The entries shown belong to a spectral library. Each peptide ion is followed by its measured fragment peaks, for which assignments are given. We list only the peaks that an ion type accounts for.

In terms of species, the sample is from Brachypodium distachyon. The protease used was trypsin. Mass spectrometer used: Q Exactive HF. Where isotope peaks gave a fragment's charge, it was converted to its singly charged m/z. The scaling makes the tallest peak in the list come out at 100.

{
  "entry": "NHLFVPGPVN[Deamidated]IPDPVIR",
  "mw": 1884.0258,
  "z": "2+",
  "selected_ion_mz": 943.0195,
  "peakList": [[110.07, 4.0, "Imm-H"], [120.08, 13.5, "Imm-F"], [175.12, 10.1, "y1"], [183.15, 4.0, "internal IP-CO"], [197.13, 1.7, "internal VP"], [211.14, 2.8, "internal IP"], [224.11, 3.2, "a2"], [235.08, 10.6, "b2-NH3"], [252.11, 45.5, "b2"], [347.18, 5.2, "b3-H2O"], [348.17, 6.2, "b3-NH3"], [365.19, 50.7, "b3"], [484.33, 60.5, "y4"], [495.23, 7.7, "b4-NH3"], [512.26, 45.2, "b4"], [583.33, 5.9, "a5"], [594.30, 3.3, "b5-NH3"], [611.33, 31.4, "b5"], [696.40, 2.7, "y6"], [809.49, 16.2, "y7"], [1274.71, 100.0, "y12"], [1373.77, 7.1, "y13"]]
}
Posterior probability: 95%

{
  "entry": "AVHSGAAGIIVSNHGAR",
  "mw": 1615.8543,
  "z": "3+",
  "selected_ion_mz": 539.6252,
  "peakList": [[110.07, 72.0, "Imm-H"], [112.09, 5.4, "Imm-R-NH3"], [143.12, 16.1, "a2"], [171.11, 6.2, "b2"], [175.12, 48.3, "y1"], [195.09, 4.8, "internal HG"], [216.10, 8.4, "internal SGA"], [225.10, 11.2, "internal HS"], [303.18, 12.6, "y3"], [308.17, 21.6, "b3"], [321.16, 7.5, "y6(2+)"], [395.20, 8.3, "b4"], [440.24, 17.4, "y4"], [482.92, 7.5, "y15(3+)"], [523.26, 6.3, "b6"], [554.28, 20.7, "y5"], [594.30, 28.0, "b7"], [624.28, 6.7, "y6-NH3"], [641.31, 97.4, "y6"], [651.32, 53.4, "b8"], [736.41, 9.1, "a9"], [740.38, 100.0, "y7"], [764.40, 47.8, "b9"], [853.46, 43.2, "y8"], [877.49, 12.0, "b10"]]
}
Posterior probability: 99%

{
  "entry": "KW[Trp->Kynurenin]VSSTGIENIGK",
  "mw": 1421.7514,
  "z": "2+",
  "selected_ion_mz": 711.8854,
  "peakList": [[129.10, 100.0, "y1-H2O"], [130.09, 11.2, "y1-NH3"], [147.11, 21.8, "y1"], [186.12, 7.7, "y2-H2O"], [204.13, 30.6, "y2"], [317.22, 6.8, "y3"], [319.18, 8.0, "b2"], [400.24, 14.0, "b3-H2O"], [407.23, 22.7, "y8-H2O(2+)"], [418.24, 15.5, "b3"], [431.26, 10.2, "y4"], [560.30, 12.1, "y5"], [693.35, 10.8, "b6"], [730.41, 5.6, "y7"], [831.45, 7.1, "y8"], [992.51, 5.5, "b9"], [1005.52, 54.5, "y10"], [1104.59, 38.1, "y11"], [1106.55, 13.0, "b10"], [1219.62, 6.4, "b11"], [1276.64, 5.4, "b12"], [1294.66, 14.2, "y12"]]
}
Posterior probability: 90%

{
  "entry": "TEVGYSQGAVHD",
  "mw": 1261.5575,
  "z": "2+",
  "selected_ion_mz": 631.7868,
  "peakList": [[110.07, 29.9, "Imm-H"], [136.08, 46.8, "Imm-Y"], [203.10, 54.9, "a2"], [231.10, 100.0, "b2"], [271.10, 43.6, "y2"], [330.16, 6.4, "b3"], [370.17, 15.7, "y3"], [498.23, 21.7, "y5"], [609.26, 8.0, "y6-NH3"], [713.32, 30.2, "y7"], [876.39, 12.2, "y8"], [933.41, 41.7, "y9"], [1032.47, 26.1, "y10"]]
}
Posterior probability: 99%